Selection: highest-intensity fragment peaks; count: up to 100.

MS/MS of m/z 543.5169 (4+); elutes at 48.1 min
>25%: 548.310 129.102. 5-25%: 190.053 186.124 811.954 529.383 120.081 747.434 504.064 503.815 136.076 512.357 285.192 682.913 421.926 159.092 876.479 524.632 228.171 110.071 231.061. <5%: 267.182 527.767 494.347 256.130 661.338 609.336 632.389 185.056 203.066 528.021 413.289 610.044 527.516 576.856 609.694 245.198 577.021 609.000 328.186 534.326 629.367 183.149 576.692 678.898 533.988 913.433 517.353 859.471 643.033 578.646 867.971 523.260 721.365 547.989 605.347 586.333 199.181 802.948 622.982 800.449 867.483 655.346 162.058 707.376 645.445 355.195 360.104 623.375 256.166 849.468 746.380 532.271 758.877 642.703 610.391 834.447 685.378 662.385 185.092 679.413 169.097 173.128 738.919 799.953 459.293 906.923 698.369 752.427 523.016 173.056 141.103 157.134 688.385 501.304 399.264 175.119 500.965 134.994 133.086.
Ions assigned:
- y5, 645.445
- y9++, 632.389
- y9+++, 421.926
- y10++ +T, 682.913
- y11++ +E, 747.434
- y12++ +E, 811.954
- y13++ +E, 876.479
- y15+++ +DD, 661.338
- b1 +[+42.0106]-M[+15.9949], 190.053
- y11-NH3++, 738.919
- y12-H2O++, 802.948
- y13-NH3++, 867.971
- a1, 162.058
- precursor-CH4SO++++, 527.516
- immonium Y, 136.076
- immonium W, 159.092
- precursor-CH4SO++++ iso1, 527.767
- precursor-CH4SO++++ iso2, 528.021
Hits:
1. [+42.0106]-M[+15.9949]DDEEETYRLWKIRKT - 99%
Calculated mass: 2170.0365 Da
Matched intensity: 20%
Bond coverage: 7 of 15
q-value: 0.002
Species: Homo sapiens
Measured neutral mass: 2170.038 Da
Order taken from the database: Y8-W11, K12-T16

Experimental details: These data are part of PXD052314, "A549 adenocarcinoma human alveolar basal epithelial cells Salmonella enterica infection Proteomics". Species in the dataset: Escherichia coli and Homo sapiens. Sample details: strain: A549; material: cells. Digestion enzyme: none used. Peptides were fragmented with HCD and the spectra were recorded on Orbitrap Exploris 480.